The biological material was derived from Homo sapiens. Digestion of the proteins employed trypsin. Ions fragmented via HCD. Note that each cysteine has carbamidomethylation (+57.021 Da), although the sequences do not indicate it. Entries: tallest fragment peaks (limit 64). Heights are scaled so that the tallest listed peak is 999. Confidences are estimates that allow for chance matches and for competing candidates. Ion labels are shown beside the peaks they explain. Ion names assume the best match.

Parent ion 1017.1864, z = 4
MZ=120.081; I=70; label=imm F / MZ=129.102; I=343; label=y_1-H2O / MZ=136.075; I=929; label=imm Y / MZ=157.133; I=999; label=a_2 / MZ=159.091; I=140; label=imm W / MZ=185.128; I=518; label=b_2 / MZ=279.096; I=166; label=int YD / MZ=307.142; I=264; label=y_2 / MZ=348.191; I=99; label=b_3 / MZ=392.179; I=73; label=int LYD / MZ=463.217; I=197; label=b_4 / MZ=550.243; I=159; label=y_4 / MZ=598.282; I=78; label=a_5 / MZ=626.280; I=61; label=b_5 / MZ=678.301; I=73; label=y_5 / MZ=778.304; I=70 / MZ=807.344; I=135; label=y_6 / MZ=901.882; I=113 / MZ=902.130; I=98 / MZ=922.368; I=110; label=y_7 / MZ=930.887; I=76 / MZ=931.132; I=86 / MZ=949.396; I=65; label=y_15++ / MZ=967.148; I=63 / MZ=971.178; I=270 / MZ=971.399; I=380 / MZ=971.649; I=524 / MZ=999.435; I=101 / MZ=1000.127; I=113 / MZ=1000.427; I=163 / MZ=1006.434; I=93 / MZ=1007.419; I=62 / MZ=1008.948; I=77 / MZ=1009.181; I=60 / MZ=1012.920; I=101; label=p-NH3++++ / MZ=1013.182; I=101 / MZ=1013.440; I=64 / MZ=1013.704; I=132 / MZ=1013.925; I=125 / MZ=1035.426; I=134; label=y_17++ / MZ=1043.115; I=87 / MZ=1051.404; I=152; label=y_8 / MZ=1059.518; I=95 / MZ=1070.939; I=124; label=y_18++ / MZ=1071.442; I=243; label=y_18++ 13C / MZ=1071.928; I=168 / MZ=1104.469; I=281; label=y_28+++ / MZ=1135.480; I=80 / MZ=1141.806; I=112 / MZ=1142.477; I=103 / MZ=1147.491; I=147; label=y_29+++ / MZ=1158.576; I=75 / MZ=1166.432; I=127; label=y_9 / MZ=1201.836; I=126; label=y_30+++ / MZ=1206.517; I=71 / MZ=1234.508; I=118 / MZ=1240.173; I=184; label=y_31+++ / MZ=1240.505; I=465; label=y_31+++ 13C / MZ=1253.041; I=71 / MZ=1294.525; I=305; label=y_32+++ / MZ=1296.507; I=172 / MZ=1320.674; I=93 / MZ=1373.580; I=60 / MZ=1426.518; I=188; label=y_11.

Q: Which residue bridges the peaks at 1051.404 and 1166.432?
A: A gap of 115.028 fits aspartate (D), residue mass 115.027.

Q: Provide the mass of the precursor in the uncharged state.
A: Mass (neutral) 4064.716 Da, computed as (m/z − 1.00728) × 4.

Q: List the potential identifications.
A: ALYDYEGQEHDELSFKAGDELTKMEDEDEQGWCK, very strong

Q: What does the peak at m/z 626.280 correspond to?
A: m/z 626.280 is assigned as b_5, that is, the first 5 residues (ALYDY), charge 1+.